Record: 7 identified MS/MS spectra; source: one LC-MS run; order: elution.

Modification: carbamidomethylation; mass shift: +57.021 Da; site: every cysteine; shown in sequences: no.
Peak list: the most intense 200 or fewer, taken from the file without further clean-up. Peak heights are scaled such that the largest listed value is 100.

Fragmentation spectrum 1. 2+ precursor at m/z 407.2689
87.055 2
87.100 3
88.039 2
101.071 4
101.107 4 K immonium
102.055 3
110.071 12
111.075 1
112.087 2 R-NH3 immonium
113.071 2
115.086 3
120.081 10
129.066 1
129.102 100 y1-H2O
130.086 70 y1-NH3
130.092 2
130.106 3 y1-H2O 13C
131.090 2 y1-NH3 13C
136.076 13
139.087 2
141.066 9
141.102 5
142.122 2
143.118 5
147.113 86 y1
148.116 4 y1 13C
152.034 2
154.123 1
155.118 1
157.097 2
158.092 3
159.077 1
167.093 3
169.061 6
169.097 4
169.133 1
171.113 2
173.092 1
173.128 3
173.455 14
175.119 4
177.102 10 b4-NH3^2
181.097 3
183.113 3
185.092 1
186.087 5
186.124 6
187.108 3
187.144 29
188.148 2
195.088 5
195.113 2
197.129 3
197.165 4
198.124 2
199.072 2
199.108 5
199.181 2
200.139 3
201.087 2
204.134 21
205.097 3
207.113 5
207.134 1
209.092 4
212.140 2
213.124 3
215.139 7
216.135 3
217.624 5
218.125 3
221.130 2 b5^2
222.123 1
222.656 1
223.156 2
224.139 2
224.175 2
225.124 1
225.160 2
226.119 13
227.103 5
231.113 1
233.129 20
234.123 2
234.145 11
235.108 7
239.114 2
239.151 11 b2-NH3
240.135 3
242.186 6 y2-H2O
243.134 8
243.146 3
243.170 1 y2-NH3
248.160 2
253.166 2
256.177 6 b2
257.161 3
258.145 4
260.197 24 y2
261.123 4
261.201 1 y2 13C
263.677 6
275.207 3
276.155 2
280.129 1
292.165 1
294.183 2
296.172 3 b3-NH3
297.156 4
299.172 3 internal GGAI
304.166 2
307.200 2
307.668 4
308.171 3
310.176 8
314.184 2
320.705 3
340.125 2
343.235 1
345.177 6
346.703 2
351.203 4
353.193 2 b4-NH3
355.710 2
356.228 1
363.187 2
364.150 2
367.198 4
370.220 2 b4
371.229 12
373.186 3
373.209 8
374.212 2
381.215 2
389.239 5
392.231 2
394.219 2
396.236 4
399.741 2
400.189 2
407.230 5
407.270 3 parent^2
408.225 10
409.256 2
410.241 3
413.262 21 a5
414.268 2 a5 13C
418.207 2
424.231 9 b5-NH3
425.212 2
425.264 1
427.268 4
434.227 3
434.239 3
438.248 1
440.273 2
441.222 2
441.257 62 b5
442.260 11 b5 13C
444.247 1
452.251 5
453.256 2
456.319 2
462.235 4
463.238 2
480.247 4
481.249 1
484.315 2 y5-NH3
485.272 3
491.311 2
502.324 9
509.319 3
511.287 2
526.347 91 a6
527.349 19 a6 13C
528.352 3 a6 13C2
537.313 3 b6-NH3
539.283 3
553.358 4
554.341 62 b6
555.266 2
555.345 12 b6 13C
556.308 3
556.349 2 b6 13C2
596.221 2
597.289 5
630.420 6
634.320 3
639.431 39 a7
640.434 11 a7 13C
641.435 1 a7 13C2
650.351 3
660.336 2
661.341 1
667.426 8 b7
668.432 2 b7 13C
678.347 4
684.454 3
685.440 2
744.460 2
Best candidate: VRGGAILK
Estimated probability: 85%
Theoretical neutral mass: 812.5232 Da
Probable co-eluting peptide: ANKIEIK [z=2] - b2 186.087, b3 314.184, y3 389.239, b4 427.268, y4 502.324, b5 556.308, y5 630.420, y6 744.460

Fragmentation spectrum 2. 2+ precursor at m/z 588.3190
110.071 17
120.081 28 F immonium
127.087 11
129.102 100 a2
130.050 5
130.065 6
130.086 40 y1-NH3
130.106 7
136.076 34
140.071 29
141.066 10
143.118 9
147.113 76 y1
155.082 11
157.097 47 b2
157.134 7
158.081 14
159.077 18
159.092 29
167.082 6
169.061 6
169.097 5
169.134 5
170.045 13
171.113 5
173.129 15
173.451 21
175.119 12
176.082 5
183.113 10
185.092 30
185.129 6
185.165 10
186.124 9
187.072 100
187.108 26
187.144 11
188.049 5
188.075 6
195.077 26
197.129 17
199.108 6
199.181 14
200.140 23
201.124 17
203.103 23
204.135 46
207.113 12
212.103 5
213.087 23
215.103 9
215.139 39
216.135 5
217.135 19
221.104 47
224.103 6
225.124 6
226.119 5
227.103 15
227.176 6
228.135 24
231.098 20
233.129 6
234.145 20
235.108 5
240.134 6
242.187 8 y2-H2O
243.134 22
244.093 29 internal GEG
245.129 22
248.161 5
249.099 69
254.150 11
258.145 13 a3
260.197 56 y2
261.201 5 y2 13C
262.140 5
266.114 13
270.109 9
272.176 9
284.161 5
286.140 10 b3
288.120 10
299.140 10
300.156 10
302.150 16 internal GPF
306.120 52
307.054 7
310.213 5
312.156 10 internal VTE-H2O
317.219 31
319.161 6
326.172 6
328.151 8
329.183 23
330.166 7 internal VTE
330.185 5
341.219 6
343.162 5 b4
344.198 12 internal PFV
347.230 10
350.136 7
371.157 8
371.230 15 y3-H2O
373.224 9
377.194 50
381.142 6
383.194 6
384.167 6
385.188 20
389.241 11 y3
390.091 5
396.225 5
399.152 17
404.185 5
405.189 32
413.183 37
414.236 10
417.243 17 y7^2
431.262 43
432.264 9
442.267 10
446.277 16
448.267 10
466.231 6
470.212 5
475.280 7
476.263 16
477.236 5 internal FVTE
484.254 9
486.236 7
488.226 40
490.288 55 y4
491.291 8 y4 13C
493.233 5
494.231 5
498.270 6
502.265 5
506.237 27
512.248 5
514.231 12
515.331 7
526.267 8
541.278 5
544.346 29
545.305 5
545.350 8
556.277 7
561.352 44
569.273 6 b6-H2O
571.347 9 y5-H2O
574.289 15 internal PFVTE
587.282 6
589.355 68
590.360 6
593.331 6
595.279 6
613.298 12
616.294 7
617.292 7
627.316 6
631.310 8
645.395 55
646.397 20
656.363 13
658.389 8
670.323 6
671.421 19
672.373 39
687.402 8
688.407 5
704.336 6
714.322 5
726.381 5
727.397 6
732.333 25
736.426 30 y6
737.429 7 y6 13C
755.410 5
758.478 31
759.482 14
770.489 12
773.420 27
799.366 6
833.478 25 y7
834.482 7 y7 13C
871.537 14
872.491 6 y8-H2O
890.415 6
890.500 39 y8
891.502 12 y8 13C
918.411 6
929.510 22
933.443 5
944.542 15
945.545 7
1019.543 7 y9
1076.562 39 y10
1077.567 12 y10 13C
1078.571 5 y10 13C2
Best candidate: VGEGPFVTEIK
Estimated probability: 99%
Theoretical neutral mass: 1174.6234 Da
Probable co-eluting peptide: ETGELTLNLGK [z=2] - y2 204.135, b2 231.098, b3 288.120, y3 317.219, y4 431.262, y5 544.346, y6 645.395, y7 758.478, y9 944.542

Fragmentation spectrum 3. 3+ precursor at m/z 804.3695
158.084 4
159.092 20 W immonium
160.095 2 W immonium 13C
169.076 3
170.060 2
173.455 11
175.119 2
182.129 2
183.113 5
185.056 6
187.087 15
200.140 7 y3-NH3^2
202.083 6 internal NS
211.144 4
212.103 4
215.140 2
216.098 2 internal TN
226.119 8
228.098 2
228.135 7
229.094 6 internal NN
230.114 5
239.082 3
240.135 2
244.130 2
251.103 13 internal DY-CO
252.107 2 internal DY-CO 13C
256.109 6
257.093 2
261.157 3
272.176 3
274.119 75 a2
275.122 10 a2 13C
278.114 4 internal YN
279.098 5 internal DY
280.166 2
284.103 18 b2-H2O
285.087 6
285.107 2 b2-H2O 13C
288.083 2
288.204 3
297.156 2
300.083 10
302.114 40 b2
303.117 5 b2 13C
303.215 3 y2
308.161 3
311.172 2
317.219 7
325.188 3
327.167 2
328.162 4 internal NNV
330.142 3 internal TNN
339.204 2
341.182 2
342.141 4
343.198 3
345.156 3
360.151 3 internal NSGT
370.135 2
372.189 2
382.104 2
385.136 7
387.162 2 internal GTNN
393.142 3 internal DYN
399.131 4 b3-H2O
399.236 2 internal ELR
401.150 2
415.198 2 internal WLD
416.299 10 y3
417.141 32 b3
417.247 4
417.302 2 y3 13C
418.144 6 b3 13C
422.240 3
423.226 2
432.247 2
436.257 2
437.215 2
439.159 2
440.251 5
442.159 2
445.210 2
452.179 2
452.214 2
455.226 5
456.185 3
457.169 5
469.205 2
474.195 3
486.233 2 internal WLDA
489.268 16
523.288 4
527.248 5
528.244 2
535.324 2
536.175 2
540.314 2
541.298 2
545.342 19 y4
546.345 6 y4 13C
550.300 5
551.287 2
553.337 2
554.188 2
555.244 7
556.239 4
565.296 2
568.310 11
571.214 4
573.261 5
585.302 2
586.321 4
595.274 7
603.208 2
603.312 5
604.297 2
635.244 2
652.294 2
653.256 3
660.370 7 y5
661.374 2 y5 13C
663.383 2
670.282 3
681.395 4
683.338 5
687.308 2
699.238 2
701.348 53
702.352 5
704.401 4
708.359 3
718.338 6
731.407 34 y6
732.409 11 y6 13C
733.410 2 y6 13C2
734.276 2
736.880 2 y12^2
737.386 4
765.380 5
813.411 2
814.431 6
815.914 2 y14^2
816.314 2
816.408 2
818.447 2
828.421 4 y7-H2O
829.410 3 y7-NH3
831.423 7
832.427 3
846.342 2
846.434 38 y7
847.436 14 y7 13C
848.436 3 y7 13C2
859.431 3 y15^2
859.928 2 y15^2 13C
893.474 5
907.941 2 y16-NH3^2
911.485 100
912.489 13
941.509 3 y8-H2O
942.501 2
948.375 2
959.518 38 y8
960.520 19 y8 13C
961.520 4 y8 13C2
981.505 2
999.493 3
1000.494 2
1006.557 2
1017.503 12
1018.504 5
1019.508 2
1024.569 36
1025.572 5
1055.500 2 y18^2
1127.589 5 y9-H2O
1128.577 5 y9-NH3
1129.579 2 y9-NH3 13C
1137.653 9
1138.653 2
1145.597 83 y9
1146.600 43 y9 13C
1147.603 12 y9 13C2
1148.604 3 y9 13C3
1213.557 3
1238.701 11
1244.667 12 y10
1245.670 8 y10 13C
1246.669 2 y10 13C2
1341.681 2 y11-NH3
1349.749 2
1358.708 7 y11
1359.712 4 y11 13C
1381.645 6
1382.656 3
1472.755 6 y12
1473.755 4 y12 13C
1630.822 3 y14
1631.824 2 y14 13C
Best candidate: DWDYNSGTNNVWLDADELRK
Estimated probability: 98%
Theoretical neutral mass: 2410.0826 Da

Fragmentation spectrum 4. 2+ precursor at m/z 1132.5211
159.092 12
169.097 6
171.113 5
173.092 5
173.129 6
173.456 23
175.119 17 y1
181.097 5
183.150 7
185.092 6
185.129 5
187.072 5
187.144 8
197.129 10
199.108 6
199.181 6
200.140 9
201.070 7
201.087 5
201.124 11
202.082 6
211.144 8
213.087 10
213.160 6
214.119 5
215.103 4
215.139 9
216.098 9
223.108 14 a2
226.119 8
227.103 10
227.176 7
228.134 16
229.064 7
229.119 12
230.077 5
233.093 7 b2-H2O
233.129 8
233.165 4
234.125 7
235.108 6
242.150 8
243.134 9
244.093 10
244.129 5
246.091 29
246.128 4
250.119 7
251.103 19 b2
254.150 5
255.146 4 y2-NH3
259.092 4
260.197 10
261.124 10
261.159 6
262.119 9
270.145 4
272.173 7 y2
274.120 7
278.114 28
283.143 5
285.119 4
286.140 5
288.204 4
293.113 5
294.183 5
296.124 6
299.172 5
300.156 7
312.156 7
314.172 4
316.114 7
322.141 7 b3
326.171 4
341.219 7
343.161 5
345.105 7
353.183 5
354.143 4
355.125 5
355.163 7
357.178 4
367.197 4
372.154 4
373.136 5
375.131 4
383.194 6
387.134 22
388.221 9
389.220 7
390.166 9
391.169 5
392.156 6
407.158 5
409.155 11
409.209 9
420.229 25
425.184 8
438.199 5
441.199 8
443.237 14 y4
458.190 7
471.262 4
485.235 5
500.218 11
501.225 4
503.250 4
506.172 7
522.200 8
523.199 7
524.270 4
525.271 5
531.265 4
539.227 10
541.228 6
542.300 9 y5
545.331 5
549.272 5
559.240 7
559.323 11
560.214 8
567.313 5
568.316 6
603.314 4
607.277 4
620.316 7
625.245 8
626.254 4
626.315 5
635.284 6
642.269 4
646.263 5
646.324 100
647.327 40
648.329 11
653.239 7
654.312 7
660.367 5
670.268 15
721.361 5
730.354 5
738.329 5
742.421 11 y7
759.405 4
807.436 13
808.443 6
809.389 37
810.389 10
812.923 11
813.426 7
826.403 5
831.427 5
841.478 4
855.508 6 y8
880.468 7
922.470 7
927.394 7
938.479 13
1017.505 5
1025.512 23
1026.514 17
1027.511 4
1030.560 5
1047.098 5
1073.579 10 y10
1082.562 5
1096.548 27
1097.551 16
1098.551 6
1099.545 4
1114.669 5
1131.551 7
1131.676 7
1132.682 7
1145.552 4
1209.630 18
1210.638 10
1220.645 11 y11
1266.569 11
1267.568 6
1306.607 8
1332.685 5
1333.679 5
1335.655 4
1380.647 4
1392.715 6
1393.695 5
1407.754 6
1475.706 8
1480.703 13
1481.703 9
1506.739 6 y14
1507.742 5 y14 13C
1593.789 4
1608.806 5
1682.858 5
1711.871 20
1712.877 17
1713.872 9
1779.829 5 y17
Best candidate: SYAYGDTNGDFSMLSLVGNPR
Estimated probability: 90%
Theoretical neutral mass: 2263.0215 Da

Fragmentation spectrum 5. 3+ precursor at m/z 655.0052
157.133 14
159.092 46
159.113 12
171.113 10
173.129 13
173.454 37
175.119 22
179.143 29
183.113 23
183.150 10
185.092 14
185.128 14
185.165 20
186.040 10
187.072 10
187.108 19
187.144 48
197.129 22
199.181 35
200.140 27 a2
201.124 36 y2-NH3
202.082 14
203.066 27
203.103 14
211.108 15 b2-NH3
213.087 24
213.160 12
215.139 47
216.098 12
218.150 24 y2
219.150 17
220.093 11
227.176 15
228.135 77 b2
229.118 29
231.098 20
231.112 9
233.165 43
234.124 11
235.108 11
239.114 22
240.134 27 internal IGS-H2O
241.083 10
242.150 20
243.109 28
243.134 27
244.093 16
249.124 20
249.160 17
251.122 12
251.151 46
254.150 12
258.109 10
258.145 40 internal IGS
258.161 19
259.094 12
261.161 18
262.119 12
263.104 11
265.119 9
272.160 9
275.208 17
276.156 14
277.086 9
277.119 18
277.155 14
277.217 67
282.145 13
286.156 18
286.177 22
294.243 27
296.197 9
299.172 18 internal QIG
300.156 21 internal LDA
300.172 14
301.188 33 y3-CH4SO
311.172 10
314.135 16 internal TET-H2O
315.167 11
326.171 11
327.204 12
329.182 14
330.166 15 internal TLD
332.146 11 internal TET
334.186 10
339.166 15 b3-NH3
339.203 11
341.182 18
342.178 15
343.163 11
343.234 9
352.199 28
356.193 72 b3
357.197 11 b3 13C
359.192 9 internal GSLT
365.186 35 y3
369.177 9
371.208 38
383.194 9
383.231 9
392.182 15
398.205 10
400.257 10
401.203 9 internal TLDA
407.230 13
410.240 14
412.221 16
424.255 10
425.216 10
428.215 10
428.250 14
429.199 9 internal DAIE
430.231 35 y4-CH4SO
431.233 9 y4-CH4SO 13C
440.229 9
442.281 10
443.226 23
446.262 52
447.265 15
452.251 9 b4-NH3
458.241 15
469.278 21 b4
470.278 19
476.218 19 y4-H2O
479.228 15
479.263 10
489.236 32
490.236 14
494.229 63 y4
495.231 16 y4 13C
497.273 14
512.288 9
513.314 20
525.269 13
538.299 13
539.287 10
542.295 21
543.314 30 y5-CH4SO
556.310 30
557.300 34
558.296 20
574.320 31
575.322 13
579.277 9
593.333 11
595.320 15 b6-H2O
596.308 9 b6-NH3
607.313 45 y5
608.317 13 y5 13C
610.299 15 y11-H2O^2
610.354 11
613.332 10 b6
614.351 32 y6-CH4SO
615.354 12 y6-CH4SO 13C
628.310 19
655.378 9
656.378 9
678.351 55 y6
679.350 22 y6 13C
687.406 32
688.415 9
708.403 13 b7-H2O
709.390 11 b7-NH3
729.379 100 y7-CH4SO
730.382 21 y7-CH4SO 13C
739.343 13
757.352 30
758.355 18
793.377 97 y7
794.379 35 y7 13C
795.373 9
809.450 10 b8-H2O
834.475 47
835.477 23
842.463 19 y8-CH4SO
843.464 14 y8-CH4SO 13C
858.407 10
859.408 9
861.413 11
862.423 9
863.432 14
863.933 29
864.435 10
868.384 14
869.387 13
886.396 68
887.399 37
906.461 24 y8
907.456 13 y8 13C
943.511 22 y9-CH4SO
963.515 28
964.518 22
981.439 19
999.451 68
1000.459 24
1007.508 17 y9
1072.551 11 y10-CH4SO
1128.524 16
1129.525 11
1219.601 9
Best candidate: LNQIGSLTETLDAIEM(ox)AK
Estimated probability: 99%
Theoretical neutral mass: 1961.9980 Da

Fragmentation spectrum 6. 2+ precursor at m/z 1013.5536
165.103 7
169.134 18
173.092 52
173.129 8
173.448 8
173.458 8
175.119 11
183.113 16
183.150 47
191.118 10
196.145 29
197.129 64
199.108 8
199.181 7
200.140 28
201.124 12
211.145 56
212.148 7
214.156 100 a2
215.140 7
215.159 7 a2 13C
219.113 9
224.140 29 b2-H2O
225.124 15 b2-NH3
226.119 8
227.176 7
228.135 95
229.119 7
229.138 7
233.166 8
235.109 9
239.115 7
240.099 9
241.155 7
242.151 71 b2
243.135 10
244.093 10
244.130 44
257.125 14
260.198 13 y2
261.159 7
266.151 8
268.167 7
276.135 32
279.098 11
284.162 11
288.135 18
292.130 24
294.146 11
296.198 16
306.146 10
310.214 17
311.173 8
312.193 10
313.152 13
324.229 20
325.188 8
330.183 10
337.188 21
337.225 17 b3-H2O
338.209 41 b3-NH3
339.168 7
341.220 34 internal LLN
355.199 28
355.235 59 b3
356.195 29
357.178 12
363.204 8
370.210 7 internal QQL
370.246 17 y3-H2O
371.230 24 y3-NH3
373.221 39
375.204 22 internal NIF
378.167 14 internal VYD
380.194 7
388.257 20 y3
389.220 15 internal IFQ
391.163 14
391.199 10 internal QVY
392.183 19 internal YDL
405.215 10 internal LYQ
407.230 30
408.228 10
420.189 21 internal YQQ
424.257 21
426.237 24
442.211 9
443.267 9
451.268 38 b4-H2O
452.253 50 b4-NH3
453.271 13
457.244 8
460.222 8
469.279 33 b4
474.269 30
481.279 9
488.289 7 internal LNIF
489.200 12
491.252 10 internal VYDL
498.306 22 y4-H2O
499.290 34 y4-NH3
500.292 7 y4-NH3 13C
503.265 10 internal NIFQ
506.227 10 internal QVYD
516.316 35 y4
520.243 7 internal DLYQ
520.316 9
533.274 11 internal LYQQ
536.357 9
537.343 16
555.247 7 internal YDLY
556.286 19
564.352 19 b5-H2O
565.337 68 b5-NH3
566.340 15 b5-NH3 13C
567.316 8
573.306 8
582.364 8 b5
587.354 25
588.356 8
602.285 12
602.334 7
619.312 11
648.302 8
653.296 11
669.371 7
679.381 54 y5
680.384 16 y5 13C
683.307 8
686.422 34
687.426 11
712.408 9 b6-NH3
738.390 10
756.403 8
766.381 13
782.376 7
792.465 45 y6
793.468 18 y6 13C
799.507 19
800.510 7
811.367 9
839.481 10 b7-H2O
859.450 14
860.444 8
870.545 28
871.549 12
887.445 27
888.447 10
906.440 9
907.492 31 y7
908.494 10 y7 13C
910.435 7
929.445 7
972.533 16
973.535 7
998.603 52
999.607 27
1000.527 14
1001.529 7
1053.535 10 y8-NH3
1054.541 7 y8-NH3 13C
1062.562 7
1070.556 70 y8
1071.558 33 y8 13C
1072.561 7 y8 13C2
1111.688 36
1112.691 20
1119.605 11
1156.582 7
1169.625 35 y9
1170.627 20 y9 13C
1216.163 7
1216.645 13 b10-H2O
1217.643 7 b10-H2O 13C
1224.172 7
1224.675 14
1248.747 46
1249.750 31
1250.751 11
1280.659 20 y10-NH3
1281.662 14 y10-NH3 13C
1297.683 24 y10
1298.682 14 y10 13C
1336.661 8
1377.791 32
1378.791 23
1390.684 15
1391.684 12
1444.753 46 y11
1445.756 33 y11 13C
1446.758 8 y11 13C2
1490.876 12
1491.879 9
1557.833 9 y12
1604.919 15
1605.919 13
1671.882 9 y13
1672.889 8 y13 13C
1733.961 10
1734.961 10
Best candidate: QLLNIFQVYDLYQQLK
Estimated probability: 99%
Theoretical neutral mass: 2025.0935 Da

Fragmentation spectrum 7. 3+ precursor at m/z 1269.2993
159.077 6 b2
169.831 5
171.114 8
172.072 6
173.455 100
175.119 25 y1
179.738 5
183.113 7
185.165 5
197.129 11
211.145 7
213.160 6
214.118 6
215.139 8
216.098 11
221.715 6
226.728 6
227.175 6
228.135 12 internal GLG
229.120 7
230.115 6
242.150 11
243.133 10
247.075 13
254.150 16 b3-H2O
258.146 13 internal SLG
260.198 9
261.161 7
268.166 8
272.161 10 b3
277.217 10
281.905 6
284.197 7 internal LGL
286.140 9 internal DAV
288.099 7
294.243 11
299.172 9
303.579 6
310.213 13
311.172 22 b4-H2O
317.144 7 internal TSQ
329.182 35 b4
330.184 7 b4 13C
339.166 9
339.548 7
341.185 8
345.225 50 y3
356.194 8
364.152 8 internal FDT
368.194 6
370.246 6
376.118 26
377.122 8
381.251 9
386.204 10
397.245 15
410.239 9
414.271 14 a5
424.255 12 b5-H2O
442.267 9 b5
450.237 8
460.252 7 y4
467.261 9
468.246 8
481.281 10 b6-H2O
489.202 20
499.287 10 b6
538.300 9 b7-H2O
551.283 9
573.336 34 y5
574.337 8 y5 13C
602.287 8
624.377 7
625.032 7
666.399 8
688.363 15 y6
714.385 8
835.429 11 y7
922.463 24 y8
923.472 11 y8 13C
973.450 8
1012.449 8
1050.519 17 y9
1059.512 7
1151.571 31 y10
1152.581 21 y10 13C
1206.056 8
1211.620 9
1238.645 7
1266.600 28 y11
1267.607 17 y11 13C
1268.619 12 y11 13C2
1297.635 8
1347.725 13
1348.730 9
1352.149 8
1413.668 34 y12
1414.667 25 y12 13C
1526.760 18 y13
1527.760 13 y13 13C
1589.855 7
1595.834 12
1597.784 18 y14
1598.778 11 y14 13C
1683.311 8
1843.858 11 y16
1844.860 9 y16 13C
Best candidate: ASLGLGGITSQLVSLHEEGLMDALFDTQSFDLDAVR
Estimated probability: 99%
Theoretical neutral mass: 3804.8880 Da

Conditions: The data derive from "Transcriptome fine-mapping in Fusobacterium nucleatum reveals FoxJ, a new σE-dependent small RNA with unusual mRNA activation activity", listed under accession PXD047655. This one is from Fusobacterium nucleatum subsp. nucleatum ATCC 23726. The peptides come from proteins digested with trypsin. The measurements used Orbitrap Fusion as the mass spectrometer and HCD for fragmentation.